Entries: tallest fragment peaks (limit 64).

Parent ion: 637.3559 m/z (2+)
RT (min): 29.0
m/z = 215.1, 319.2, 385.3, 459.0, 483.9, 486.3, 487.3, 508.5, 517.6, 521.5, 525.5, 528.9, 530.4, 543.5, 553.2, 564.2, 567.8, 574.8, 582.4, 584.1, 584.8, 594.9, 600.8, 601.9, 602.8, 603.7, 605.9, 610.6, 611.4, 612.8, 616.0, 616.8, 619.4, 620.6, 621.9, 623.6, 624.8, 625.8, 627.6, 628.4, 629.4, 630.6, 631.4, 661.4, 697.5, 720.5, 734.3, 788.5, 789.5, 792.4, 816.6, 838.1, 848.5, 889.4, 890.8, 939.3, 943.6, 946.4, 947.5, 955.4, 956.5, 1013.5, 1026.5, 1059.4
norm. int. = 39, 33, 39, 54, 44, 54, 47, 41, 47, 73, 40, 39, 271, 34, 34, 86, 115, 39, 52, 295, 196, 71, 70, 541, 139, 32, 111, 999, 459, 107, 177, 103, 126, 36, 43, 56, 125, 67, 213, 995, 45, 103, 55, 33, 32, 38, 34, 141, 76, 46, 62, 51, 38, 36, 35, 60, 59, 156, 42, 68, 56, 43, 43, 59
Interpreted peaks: 215.1 -> b2; 319.2 -> y3; 385.3 -> b4; 486.3 -> b5; 530.4 -> y11(2+); 628.4 -> prec-18(2+); 788.5 -> y8; 789.5 -> y8+i; 889.4 -> y9; 946.4 -> y10; 947.5 -> y10+i; 955.4 -> b10; 1026.5 -> b11; 1059.4 -> y11
Peptide candidates: {"DVLGTGVDVVATK": 0.99}
Modified residues: none
Chemical formula: C55H96N14O20
Monoisotopic mass: 1272.6925 Da
Precursor mass error: +3.7 ppm
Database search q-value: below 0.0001
Protein's organism: Eubacterium limosum
Order not shown by the fragments: D1-V2, G6-V10, T12-K13

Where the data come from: Sample origin: Eubacterium limosum. Conditions of this sample: strain: ATCC 8486; genome: CP019962.1; material: cells; treatment: gamma-butyrobetaine as growth substrate; dose: 50 mM; medium: defined anaerobic low salt medium. For digestion, trypsin was used. The peptides were measured on Orbitrap Fusion. Fragment m/z values are accurate only to about 0.5.